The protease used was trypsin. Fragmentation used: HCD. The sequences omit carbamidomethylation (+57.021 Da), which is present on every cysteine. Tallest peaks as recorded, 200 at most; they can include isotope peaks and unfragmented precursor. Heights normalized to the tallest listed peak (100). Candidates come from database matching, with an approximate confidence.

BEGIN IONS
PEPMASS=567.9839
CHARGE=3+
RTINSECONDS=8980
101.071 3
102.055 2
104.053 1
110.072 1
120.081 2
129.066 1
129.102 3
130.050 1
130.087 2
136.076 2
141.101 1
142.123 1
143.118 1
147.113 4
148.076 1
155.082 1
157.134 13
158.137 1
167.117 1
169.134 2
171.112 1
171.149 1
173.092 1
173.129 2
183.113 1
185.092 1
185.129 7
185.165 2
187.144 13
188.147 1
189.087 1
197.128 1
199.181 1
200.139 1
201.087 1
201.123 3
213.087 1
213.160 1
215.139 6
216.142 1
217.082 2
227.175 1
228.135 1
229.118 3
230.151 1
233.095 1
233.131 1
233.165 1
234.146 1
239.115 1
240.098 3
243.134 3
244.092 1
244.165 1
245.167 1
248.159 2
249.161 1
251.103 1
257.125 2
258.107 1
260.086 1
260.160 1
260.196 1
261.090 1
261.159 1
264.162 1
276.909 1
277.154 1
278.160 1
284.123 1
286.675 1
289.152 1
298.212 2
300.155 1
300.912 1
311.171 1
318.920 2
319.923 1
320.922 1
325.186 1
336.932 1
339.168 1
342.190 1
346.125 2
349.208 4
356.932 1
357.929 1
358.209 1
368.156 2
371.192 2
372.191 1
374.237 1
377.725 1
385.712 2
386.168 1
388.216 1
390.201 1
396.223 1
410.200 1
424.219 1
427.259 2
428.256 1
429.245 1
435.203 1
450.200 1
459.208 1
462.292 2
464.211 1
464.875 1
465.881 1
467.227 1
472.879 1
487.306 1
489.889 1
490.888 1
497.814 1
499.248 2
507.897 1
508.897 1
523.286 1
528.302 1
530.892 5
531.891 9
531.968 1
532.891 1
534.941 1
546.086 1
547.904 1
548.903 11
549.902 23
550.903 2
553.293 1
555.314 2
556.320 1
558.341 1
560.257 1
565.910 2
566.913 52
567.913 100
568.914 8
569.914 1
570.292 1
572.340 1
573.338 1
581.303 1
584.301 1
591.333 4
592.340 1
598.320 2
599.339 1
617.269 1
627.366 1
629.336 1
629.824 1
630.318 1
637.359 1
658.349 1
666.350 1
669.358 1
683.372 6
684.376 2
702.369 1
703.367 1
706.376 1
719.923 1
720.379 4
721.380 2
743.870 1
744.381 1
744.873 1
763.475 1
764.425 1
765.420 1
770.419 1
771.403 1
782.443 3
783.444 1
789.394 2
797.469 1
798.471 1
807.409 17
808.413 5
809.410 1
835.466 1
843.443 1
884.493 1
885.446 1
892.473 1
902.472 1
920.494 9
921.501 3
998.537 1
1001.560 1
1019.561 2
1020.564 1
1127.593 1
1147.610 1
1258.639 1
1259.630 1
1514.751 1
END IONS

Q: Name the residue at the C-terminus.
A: Lysine (K).

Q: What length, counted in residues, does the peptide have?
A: Peptide length = 15 residues.

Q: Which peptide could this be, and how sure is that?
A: AILEQQVLSEELTTK
Certainty: 0.99
Next best: n/a

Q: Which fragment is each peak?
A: 101.071 = immonium Q, 102.055 = immonium E, 129.102 = y1-H2O, 130.087 = y1-NH3, 147.113 = y1, 157.134 = a2, 158.137 = a2 isotope, 167.117 = b2-H2O, 185.129 = b2, 230.151 = y2-H2O, 248.159 = y2, 249.161 = y2 isotope, 298.212 = b3, 346.125 = int(SEE), 349.208 = y3, 368.156 = int(EQQ-H2O), 371.192 = int(LEQ), 386.168 = int(EQQ), 427.259 = b4, 459.208 = int(LSEE), 462.292 = y4, 499.248 = int(LEQQ), 555.314 = b5, 556.320 = b5 isotope, 591.333 = y5, 592.340 = y5 isotope, 629.336 = y11-H2O++, 629.824 = y11-NH3++, 666.350 = b6-NH3, 683.372 = b6, 684.376 = b6 isotope, 702.369 = y6-H2O, 703.367 = y6-H2O isotope, 720.379 = y6, 721.380 = y6 isotope, 764.425 = b7-H2O, 782.443 = b7, 783.444 = b7 isotope, 789.394 = y7-H2O, 807.409 = y7, 808.413 = y7 isotope, 809.410 = y7 2nd isotope, 920.494 = y8, 921.501 = y8 isotope, 1001.560 = y9-H2O, 1019.561 = y9, 1020.564 = y9 isotope